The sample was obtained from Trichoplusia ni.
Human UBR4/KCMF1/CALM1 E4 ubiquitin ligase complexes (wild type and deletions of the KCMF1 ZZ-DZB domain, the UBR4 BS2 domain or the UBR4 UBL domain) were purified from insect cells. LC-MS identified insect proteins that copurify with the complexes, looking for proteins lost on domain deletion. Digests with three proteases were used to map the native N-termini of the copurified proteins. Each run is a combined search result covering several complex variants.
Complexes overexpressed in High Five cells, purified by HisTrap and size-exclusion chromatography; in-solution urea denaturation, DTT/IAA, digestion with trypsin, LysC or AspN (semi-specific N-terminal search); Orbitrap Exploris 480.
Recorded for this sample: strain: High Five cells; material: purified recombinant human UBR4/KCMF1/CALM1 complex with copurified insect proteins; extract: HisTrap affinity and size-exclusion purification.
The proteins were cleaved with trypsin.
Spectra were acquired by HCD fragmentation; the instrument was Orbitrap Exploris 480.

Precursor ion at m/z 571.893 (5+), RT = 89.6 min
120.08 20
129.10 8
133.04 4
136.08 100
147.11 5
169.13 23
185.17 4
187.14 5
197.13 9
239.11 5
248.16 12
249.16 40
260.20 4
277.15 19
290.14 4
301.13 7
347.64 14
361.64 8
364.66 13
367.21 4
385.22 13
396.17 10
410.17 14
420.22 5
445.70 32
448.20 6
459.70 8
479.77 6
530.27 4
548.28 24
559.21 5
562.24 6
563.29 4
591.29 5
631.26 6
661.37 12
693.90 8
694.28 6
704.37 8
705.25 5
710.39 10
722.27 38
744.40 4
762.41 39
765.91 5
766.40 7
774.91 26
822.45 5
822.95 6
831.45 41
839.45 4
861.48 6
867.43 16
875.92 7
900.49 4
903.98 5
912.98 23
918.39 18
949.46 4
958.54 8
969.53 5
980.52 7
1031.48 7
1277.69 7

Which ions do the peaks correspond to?
Imm-F at 120.08 | y1-H2O+ at 129.10 | Imm-C(cam) at 133.04 | Imm-Y at 136.08 | y1+ at 147.11 | int. PV-CO at 169.13 | int. PV at 197.13 | int. HT at 239.11 | y2+ at 248.16 | int. IY-CO at 249.16 | int. IY at 277.15 | int. YH at 301.13 | b5++ at 361.64 | y3-H2O+ at 367.21 | y3+ at 385.22 | b6++ at 410.17 | b3+ at 448.20 | b7++ at 459.70 | y8++ at 479.77 | y4-H2O+ at 530.27 | y4+ at 548.28 | int. FHNC[Carbamidomethyl] at 559.21 | b4+ at 562.24 | y5+ at 661.37 | a5+ at 694.28 | b5-NH3+ at 705.25 | y12++ at 710.39 | b5+ at 722.27 | y6-H2O+ at 744.40 | y6+ at 762.41 | y13-H2O++ at 765.91 | y13-NH3++ at 766.40 | y13++ at 774.91 | y14-H2O++ at 822.45 | y14-H2O++ iso1 at 822.95 | y14++ at 831.45 | y7+ at 861.48 | b14++ at 875.92 | y15-H2O++ at 903.98 | y15++ at 912.98 | b7+ at 918.39 | b15++ at 949.46 | y8+ at 958.54 | y16++ at 969.53 | b8+ at 1031.48

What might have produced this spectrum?
YFHNC[Carbamidomethyl]PVIYLEGRTFPVTIYHTK
Confidence: 99%

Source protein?
RNA helicase (LOC113501367, A0A7E5WDN9), residues 246 to 268.

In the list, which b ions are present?
b3, b4, b5, b6, b7, b8, b14 and b15.

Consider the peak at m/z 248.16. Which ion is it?
You are looking at y2+ at m/z 248.16, which corresponds to the last 2 residues (TK), charge 1+.